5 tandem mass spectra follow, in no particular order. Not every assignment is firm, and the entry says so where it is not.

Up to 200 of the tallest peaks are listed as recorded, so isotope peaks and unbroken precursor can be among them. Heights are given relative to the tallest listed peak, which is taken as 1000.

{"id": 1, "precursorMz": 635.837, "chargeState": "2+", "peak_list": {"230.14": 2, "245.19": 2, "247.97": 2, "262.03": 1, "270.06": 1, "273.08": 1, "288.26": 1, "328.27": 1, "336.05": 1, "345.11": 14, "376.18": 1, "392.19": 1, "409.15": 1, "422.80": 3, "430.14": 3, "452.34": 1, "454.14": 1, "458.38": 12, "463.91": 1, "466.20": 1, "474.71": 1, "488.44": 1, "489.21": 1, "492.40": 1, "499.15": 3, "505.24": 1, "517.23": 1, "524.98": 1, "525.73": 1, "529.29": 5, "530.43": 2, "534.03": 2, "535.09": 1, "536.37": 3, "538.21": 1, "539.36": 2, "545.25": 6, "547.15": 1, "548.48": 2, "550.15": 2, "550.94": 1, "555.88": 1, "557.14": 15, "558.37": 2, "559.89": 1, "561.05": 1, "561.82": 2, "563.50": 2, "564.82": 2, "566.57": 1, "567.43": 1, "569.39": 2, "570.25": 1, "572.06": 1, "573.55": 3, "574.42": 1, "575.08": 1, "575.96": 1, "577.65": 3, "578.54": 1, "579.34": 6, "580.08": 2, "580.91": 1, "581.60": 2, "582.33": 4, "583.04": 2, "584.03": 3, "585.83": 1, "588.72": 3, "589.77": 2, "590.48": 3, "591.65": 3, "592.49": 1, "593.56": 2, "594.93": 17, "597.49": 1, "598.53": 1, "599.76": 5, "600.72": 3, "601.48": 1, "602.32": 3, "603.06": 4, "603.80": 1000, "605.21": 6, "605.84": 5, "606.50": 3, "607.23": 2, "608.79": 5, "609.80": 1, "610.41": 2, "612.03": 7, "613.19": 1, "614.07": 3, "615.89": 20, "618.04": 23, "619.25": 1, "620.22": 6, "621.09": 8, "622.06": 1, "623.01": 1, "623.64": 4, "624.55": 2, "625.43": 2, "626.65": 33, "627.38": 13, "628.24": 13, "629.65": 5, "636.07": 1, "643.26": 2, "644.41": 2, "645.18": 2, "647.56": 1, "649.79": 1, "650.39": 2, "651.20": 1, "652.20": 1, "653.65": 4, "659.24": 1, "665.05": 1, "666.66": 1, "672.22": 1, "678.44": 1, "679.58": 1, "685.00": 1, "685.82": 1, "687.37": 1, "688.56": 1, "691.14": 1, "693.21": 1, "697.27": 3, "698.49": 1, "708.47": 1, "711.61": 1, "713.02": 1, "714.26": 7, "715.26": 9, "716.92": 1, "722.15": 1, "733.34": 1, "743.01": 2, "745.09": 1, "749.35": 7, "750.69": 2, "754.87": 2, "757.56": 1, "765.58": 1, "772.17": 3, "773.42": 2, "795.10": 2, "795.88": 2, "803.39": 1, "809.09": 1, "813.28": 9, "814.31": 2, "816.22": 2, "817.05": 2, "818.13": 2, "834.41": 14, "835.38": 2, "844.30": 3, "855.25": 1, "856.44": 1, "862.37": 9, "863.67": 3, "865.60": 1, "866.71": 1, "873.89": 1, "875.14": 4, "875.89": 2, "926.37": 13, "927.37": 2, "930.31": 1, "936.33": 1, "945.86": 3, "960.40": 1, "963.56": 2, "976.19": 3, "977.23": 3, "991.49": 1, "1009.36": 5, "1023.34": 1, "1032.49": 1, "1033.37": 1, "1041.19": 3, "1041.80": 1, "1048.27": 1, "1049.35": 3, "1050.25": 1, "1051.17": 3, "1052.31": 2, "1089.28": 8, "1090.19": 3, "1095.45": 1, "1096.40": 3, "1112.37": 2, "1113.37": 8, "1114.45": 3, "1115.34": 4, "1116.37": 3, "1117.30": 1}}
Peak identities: none made
Candidates: none found

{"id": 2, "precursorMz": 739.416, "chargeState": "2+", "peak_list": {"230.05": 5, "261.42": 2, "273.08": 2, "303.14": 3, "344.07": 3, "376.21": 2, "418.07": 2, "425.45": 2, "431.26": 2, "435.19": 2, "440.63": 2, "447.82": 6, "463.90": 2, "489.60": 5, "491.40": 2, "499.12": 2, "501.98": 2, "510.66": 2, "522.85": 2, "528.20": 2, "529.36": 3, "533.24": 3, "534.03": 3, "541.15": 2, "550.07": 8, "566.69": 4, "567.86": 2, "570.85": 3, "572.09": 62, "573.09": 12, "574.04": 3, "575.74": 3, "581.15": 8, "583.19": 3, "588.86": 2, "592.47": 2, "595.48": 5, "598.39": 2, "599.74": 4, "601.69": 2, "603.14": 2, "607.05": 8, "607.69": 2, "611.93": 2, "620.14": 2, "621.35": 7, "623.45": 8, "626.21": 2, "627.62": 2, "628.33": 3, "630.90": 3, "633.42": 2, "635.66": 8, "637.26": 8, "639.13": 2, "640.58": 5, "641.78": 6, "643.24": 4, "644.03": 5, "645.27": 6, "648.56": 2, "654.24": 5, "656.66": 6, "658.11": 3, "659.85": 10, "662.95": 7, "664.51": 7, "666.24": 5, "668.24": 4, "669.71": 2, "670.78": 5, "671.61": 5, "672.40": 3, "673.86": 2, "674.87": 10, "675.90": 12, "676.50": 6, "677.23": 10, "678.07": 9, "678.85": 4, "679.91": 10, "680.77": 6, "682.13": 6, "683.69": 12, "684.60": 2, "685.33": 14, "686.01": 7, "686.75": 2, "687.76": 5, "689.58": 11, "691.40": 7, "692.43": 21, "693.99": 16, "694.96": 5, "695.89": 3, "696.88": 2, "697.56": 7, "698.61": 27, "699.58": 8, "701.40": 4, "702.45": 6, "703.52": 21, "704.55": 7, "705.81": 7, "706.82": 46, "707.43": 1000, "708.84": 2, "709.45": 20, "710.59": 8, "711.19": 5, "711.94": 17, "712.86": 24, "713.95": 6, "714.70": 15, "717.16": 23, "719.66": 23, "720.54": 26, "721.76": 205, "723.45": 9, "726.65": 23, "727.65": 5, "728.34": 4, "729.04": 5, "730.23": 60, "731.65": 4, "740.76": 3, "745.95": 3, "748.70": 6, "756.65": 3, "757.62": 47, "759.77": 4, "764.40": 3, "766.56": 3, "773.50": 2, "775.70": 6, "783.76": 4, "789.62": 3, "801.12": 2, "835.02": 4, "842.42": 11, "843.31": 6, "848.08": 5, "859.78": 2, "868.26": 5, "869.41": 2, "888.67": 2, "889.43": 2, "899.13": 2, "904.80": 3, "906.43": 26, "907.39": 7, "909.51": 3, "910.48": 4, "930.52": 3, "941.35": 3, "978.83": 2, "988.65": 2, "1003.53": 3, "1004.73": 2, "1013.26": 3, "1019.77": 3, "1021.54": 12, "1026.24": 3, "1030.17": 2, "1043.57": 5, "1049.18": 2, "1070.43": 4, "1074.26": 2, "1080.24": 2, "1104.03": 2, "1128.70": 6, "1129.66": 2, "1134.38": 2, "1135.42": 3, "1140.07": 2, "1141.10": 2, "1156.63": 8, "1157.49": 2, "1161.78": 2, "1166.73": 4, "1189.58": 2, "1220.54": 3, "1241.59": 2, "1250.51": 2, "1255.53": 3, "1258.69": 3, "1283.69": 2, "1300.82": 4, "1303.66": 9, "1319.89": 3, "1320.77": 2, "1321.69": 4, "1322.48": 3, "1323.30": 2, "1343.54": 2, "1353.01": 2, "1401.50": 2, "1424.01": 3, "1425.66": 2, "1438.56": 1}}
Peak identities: none made
Candidates: not identified

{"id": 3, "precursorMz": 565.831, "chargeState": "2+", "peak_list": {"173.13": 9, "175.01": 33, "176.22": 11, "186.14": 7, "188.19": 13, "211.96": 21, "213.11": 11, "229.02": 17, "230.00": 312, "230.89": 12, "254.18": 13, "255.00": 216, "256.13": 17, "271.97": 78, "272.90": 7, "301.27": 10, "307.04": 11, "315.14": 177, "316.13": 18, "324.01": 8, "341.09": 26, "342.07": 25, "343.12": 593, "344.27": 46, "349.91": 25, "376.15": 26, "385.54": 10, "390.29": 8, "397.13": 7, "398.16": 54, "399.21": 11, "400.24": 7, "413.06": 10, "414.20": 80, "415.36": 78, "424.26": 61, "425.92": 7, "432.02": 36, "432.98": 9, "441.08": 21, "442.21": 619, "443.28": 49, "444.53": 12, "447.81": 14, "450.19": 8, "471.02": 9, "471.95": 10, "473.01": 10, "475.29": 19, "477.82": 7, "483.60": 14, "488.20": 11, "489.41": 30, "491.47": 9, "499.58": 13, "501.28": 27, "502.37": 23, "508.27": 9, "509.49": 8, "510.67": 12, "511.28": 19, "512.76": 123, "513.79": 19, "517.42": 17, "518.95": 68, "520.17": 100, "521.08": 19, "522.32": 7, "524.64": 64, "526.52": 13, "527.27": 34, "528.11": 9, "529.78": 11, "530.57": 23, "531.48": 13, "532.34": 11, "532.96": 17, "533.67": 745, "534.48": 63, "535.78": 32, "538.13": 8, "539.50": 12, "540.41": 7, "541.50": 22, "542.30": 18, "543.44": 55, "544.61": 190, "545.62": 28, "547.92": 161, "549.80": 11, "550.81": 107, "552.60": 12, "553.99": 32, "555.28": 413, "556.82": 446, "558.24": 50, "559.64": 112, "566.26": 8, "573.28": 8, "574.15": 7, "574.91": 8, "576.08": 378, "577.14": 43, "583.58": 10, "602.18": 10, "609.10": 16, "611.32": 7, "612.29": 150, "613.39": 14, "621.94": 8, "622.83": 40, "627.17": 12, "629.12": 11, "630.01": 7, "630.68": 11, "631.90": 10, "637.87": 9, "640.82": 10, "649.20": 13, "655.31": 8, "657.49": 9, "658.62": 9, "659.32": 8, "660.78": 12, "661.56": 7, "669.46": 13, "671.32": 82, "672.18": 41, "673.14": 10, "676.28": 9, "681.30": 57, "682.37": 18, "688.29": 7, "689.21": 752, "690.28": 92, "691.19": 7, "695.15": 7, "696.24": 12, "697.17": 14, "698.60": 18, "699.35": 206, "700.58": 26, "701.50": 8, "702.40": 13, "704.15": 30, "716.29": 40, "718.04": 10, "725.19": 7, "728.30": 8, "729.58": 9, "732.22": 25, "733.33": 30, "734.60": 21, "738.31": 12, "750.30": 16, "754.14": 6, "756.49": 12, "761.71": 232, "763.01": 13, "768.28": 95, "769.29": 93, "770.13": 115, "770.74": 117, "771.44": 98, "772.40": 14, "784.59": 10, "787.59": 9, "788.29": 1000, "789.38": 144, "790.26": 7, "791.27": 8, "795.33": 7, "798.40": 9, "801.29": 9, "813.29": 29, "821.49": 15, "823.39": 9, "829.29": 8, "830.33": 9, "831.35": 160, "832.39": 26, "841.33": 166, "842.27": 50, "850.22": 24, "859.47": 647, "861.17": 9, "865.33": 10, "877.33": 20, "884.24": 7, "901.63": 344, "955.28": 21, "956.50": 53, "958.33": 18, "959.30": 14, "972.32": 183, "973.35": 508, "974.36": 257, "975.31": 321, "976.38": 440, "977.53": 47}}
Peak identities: 175.01 is y1 +R, 271.97 is y2 +P, 432.02 is y3 +C[Carbamidomethyl], 576.08 is y5 +GS, 689.21 is y6 +L, 788.29 is y7 +V, 343.12 is b1 +[TMT6plex]-L, 442.21 is b2 +V, 555.28 is b3 +L, 612.29 is b4 +G, 699.35 is b5 +S, 859.47 is b6 +C[Carbamidomethyl], 956.50 is b7 +P, 255.00 is y2-NH3, 424.26 is b2-H2O, 681.30 is b5-H2O, 841.33 is b6-H2O, 315.14 is a1, 414.20 is a2, 527.27 is a3, 831.35 is a6, 671.32 is a5 or y6-H2O, 556.82 is precursor-H2O^2, 432.98 is y3+i, 443.28 is b2+i, 577.14 is y5+i, 613.39 is b4+i, 682.37 is b5-H2O+i, 690.28 is y6+i, 789.38 is y7+i, 842.27 is b6-H2O+i
Candidates:
#1 [TMT6plex]-LVLGSC[Carbamidomethyl]PR [0.99]
Modifications: a TMT 6/10/11-plex tag on the N-terminus and carbamidomethylation on C6; Molecular formula: C46[13C]4H88N13[15N]O13S; Calculated mass: 1129.6481 Da; From protein: ATP-dependent RNA helicase DBP10 (DBP10, Q12389); Location: 593-600; Species: Saccharomyces cerevisiae

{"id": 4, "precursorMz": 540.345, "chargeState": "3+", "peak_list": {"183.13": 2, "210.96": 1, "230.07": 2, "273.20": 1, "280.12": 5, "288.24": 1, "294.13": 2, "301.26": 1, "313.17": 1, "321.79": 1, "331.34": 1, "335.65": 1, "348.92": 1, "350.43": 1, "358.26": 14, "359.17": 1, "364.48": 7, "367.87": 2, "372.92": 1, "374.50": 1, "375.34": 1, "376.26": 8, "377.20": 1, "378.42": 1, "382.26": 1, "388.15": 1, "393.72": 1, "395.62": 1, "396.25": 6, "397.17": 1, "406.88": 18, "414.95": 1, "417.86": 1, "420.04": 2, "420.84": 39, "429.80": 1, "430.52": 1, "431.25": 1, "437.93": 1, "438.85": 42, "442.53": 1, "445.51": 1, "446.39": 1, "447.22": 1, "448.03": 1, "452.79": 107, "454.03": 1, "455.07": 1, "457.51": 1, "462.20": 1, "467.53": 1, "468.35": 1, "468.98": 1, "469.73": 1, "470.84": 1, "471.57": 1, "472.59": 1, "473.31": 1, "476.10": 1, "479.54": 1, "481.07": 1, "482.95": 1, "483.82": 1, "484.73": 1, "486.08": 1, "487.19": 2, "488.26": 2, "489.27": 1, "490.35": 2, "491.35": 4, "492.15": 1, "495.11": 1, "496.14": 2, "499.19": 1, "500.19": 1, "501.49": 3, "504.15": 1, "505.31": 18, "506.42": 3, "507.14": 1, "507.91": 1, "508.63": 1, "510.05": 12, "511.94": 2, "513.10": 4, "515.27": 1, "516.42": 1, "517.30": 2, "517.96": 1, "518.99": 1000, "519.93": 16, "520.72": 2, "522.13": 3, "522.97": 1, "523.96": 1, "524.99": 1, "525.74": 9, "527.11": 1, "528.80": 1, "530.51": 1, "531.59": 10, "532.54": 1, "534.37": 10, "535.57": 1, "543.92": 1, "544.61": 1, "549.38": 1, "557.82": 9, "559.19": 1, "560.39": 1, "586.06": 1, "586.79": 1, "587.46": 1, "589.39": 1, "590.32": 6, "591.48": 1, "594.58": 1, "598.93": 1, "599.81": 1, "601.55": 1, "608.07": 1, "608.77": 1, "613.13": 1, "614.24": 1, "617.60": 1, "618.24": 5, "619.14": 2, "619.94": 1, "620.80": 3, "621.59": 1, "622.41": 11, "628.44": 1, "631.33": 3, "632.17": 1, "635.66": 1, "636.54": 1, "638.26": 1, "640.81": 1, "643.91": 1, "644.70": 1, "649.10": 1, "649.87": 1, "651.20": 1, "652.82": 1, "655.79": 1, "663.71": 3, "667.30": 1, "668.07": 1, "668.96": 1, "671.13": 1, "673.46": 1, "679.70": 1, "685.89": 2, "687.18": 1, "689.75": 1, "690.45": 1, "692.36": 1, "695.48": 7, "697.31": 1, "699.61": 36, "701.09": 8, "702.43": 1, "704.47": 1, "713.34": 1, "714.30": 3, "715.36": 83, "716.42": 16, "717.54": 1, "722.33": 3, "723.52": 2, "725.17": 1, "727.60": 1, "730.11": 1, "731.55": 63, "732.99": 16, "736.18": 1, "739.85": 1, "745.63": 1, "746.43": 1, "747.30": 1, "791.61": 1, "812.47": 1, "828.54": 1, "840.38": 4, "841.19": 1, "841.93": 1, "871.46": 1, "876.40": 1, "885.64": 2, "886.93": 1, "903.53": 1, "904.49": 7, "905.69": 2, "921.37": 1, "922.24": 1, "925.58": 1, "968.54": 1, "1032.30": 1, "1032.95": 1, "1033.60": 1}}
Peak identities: none made
Candidates: none found

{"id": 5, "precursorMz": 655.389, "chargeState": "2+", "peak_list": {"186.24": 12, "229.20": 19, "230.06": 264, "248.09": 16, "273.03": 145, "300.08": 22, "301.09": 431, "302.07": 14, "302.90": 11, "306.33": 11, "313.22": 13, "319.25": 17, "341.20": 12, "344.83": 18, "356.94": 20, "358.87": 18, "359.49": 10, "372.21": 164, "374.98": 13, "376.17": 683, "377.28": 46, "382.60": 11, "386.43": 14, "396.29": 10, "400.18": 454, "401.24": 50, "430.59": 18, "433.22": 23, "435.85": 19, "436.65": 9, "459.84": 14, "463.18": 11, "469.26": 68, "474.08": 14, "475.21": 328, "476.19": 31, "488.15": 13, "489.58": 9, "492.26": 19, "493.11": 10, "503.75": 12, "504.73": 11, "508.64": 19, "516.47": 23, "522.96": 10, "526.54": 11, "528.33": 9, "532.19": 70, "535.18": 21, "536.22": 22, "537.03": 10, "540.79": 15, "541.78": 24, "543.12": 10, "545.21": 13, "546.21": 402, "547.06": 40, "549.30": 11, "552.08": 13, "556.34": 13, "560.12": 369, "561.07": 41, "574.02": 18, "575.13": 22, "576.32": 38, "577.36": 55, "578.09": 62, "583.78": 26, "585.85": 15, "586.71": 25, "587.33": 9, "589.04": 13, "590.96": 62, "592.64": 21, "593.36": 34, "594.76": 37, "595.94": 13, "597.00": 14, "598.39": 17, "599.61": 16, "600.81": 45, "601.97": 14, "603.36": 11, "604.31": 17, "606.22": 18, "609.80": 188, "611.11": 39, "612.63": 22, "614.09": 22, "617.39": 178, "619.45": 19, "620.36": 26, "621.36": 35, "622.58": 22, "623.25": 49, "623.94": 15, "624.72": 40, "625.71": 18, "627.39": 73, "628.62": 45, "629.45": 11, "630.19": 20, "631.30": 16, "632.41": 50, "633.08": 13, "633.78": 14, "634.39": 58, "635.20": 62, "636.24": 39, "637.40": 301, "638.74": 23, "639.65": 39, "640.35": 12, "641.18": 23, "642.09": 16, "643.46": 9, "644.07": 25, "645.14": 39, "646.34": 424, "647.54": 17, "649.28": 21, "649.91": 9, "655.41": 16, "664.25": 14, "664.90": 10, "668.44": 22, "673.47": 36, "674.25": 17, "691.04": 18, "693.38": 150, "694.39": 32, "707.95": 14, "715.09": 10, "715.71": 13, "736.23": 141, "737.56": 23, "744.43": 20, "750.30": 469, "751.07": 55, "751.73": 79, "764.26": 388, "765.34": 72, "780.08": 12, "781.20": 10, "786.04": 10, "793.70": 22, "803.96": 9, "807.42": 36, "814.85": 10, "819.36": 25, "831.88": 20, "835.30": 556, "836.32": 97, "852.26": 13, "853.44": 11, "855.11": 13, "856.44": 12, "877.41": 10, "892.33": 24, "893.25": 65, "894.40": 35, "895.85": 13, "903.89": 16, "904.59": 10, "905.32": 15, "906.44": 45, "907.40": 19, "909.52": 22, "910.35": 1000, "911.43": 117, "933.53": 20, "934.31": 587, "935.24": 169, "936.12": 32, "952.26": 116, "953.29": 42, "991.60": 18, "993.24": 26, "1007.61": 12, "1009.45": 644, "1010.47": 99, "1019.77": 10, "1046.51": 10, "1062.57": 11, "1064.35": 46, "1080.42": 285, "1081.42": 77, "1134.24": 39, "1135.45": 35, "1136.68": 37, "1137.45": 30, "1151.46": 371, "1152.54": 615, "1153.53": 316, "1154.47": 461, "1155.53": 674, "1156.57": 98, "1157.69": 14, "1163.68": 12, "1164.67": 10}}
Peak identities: 376.17 is y1 +K[TMT6plex], 475.21 is y2 +V, 546.21 is y3 +A, 693.38 is y4 +F, 750.30 is y5 +G, 910.35 is y6 +C[Carbamidomethyl], 1009.45 is y7 +V, 301.09 is b1 +[TMT6plex]-A, 400.18 is b2 +V, 560.12 is b3 +C[Carbamidomethyl], 617.39 is b4 +G, 764.26 is b5 +F, 835.30 is b6 +A, 934.31 is b7 +V, 273.03 is a1, 372.21 is a2, 532.19 is a3, 736.23 is a5, 646.34 is precursor-H2O^2, 377.28 is y1+i, 401.24 is b2+i, 476.19 is y2+i, 547.06 is y3+i, 561.07 is b3+i, 694.39 is y4+i, 765.34 is b5+i, 836.32 is b6+i, 911.43 is y6+i, 935.24 is b7+i, 1010.47 is y7+i
Candidates:
#1 [TMT6plex]-AVC[Carbamidomethyl]GFAVK[TMT6plex] [0.99]
Modifications: a TMT 6/10/11-plex tag on the N-terminus, carbamidomethylation on C3 and a TMT 6/10/11-plex tag on K8; Molecular formula: C54[13C]8H102N12[15N]2O14S; Calculated mass: 1308.7630 Da; From protein: Nicotinate-nucleotide pyrophosphorylase [carboxylating] (BNA6, P43619); Location: 195-202; Species: Saccharomyces cerevisiae

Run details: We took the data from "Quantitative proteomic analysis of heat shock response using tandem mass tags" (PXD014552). The origin of the sample is Saccharomyces cerevisiae. MS2 resolution: low (0.5 m/z tolerance).